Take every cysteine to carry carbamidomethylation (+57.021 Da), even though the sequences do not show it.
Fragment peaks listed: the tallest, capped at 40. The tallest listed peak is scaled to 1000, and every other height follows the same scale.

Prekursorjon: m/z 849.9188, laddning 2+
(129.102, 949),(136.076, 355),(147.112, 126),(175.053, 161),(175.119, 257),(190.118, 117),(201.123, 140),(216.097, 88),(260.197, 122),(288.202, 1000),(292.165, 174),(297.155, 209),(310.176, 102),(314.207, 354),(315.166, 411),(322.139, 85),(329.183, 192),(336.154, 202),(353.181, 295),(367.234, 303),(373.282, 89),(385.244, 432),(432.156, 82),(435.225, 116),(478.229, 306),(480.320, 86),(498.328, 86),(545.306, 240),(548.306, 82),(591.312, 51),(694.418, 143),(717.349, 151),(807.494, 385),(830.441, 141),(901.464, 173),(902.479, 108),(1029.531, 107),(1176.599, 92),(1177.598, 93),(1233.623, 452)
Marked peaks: y2 (288.202); y12 (1233.623); imm Y (136.076); y1 (175.119); y5 (545.306); y9 (901.464); b1 (175.053); y7 (717.349); y8 (830.441); y10 (1029.531); y11 isotope (1177.598); y11 (1176.599)
Proposed peptide: (+43.01)-MYKGFQALGDAADIR
How sure: near certain
Formula: C74H115N21O23S
Mass error: +2.1 ppm
Taxon: Homo sapiens
Measured neutral mass: 1697.823 Da
Order not shown by the fragments: Y2-K3, G9-D10, A11-D13

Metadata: The sample material stems from Homo sapiens. Sample conditions: material: lung tissue; clinical group: lung squamous cell carcinoma tumor; method: label-free LC-MS/MS, Q Exactive, basic reversed-phase fractionation; fraction: bRPLC fraction 12. The enzyme used for digestion was trypsin. For these spectra the fragmentation method was HCD.